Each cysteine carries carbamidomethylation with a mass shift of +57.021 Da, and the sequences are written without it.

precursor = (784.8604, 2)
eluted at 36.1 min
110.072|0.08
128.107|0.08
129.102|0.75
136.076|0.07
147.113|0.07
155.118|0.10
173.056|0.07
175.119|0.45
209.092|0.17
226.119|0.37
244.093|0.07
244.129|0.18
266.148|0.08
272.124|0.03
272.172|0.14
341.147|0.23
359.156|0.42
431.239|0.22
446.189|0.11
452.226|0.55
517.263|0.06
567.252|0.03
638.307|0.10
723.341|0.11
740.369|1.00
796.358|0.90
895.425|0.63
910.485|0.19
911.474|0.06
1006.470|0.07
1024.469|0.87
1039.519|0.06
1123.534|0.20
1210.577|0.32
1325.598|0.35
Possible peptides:
  DKDSVEVGTADYNR (0.99)
Chemical formula: C64H101N19O27
Precursor mass error: -3.3 ppm
Explained intensity: 62%
Bonds covered: 9 of 13
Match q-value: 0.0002
Stretches of unproven order: D1-K2, G8-A10, Y12-N13
Labelled peaks: Imm-Y at 136.076; y1 at 175.119; b2-H2O at 226.119; b2 at 244.129; b3-H2O at 341.147; b3 at 359.156; b4 at 446.189; y3 at 452.226; y4 at 567.252; y7 at 796.358; y8 at 895.425; y9 at 1024.469; y10 at 1123.534; y11 at 1210.577; y12 at 1325.598

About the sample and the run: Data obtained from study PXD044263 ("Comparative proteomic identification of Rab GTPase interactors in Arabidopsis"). Source species: Arabidopsis thaliana. Experimental condition: strain: Col-0; material: roots; treatment: naphthyl acetic acid; dose: 5 µM; time: 3 days after treatment (17 days growth); medium: 0.3x Murashige and Skoog, 1% sucrose, liquid; extract: anti-GFP co-immunoprecipitation of crosslinked microsomes. Peptides were produced with trypsin as the protease. The peptides were measured on Q Exactive.